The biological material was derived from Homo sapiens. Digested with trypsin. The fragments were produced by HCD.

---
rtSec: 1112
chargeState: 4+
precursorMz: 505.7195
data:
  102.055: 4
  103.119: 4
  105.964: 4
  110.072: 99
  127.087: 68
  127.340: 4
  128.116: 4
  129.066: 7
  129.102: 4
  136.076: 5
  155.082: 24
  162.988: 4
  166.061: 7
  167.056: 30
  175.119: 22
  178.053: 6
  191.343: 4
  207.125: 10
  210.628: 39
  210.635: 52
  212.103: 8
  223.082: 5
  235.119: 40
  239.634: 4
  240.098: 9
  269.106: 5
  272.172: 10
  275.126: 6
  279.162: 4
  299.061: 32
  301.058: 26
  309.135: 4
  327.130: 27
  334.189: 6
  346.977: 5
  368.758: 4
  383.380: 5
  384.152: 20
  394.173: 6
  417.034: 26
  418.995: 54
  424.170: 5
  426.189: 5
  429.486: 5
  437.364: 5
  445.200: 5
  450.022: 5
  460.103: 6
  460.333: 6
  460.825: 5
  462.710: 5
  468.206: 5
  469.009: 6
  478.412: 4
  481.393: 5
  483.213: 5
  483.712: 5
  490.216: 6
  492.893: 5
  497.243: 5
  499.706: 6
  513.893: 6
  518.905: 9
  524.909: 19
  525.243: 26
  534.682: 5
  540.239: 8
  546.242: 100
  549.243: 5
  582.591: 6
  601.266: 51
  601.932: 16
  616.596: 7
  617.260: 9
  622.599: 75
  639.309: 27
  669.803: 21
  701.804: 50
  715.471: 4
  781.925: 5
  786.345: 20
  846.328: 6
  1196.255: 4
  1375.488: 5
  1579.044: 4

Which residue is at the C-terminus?
Arginine, written R.

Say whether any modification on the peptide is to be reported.
Yes. Modification list: oxidation on M13.

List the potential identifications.
1. GPGGDPHHMNPHM[Oxidation]TFSER, secure

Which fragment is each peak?
| m/z | ion |
|---|---|
| 546.24 | y_13+++ |
| 110.07 | imm(H) |
| 622.60 | y_16+++ |
| 127.09 | a_2 |
| 701.80 | y_11++ |
| 235.12 | internal PH |
| 327.13 | internal PGGD |
| 639.31 | y_5 |
| 155.08 | b_2 |
| 175.12 | y_1 |
| 669.80 | y_11-CH4SO++ |
| 384.15 | b_5 |
| 786.35 | y_6 |
| 207.13 | internal PH-CO |
| 617.26 | internal PHHMN |
| 212.10 | b_3 |
| 513.89 | y_12+++ |
| 275.13 | internal HH |
| 468.21 | y_11+++ |
| 269.11 | internal HM |
| 102.06 | imm(E) |

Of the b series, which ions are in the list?
b2, b3 and b5.

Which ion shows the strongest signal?
m/z: 546.242 | Ion: y_13+++ | Description: the last 13 residues (PHHMNPHMTFSER), charge 3+